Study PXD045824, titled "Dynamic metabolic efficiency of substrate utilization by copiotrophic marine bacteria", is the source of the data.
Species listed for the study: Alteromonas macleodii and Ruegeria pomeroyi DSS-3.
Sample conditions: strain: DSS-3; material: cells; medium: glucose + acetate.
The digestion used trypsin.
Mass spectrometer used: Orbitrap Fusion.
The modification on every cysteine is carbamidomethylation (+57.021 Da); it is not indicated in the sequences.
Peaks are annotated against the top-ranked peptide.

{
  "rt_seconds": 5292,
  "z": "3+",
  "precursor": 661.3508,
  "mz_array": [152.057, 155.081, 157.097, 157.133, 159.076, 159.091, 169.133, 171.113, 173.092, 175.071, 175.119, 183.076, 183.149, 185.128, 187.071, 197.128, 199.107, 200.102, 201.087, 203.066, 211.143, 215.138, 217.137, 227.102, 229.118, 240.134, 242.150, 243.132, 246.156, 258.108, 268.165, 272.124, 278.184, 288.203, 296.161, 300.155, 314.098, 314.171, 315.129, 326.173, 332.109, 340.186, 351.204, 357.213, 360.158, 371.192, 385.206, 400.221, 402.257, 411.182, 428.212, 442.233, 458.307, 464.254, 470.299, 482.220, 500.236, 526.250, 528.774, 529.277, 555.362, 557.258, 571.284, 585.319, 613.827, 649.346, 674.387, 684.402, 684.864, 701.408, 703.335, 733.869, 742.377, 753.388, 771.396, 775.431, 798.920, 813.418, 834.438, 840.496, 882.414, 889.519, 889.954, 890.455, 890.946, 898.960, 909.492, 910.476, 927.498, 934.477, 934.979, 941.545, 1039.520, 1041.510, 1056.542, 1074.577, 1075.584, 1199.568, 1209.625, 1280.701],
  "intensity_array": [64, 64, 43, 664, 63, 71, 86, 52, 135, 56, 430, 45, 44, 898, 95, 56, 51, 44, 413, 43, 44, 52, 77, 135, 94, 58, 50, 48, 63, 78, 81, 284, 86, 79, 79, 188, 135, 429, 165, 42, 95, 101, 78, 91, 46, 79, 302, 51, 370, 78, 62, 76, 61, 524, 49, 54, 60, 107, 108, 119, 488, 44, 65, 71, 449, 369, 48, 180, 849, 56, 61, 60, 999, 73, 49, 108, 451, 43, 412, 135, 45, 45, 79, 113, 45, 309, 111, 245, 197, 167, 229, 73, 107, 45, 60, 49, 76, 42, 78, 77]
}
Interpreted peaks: 175.071 -> a2; 175.119 -> y1; 203.066 -> b2; 278.184 -> y5^2; 288.203 -> y2; 314.098 -> b3-18; 332.109 -> b3; 458.307 -> y4; 555.362 -> y5; 684.402 -> y6; 840.496 -> y8; 941.545 -> y9; 1041.510 -> b9; 1199.568 -> b11
Ranking: {"DSEIEKPELTGVEPAVLR": "90%"}
PTMs: none
Theoretical neutral mass: 1981.0368 Da
Intensity explained: 13%
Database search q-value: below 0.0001
Protein match: Parvulin-like PPIase (SPO0058, Q5LWL7)
Location: 252-269
Neutral mass: 1981.031 Da
Likely also present: LAEAIDAAGIEPELADARR [z=3] - 185.128 -> b2; 314.171 -> b3; 385.206 -> b4; 402.257 -> y3; 701.408 -> y6; 927.498 -> y8; 1056.542 -> y9